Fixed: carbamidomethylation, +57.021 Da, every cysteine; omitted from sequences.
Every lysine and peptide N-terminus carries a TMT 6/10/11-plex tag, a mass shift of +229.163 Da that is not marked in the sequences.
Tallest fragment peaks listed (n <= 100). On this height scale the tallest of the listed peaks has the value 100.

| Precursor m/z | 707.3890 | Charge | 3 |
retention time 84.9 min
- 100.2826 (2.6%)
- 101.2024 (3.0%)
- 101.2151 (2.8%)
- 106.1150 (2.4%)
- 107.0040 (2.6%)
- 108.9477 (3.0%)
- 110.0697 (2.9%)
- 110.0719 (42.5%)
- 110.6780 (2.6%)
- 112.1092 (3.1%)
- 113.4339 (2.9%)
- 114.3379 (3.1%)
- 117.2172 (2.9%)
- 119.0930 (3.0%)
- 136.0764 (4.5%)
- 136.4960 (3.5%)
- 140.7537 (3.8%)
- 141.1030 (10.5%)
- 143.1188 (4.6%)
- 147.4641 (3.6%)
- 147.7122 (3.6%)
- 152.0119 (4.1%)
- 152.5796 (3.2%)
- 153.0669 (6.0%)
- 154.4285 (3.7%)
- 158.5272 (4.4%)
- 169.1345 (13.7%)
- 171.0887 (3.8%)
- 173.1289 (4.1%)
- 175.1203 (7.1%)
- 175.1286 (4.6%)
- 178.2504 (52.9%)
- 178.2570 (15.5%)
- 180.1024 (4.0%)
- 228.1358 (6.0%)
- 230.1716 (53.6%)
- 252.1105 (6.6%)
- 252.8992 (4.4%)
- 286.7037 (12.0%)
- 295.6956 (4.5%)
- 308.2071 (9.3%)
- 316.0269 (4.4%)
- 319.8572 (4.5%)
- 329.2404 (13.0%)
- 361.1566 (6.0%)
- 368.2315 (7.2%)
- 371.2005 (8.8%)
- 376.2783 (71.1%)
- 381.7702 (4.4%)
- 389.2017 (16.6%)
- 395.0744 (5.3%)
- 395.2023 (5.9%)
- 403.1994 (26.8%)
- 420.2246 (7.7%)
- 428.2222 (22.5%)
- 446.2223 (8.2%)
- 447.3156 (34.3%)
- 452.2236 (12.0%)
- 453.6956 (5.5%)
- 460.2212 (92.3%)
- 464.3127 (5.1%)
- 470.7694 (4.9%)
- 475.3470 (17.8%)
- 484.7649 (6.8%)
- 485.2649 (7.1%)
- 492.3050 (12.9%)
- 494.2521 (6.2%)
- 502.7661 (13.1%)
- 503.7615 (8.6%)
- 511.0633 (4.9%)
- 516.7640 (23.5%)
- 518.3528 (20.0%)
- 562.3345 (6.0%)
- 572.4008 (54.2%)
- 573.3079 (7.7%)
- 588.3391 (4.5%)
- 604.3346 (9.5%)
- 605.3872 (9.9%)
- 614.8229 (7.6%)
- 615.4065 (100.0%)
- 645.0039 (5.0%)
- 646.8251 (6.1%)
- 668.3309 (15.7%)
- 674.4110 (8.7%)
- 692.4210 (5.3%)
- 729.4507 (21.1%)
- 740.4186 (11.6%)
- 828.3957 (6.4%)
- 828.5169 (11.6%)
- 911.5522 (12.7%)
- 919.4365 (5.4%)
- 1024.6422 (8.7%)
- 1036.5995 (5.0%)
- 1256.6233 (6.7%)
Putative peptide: M(diox)FQHNIIM(ox)VNPAAK
How sure: high, 90%
Not ruled out: none found
Mods: dioxidation on M1 and oxidation on M8
Error: +6.0 ppm
Bond coverage: 11 of 13
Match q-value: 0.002
Protein: Electron transfer flavoprotein small subunit (Dhaf_2776, B8FX81)
Location: 260-273
Precursor neutral mass: 2119.145 Da
Order taken from the database: M1-Q3
Ions assigned:
y1 376.2783
y2 447.3156
y3 518.3528
y4 615.4065
y4^2+ 308.2071
y5 729.4507
y6 828.5169
b3 668.3309
b4^2+ 403.1994
b5 919.4365
b5^2+ 460.2212
b6^2+ 516.7640
b7^2+ 573.3079
b8^2+ 646.8251
y7-64 911.5522
y8-64 1024.6422
internal NI 228.1358
internal HN 252.1105
internal M(ox)VN 361.1566
imm H 110.0719
tag ion 230.1716

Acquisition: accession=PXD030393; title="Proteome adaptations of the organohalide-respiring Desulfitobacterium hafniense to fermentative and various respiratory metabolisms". The specimen is from Desulfitobacterium hafniense DCB-2. The sample: strain: DCB-2; material: cells; extract: OFF-Gel peptide fraction; fraction: 09. enzyme=trypsin. Peptides were fragmented with HCD and the spectra were recorded on Orbitrap Fusion Lumos.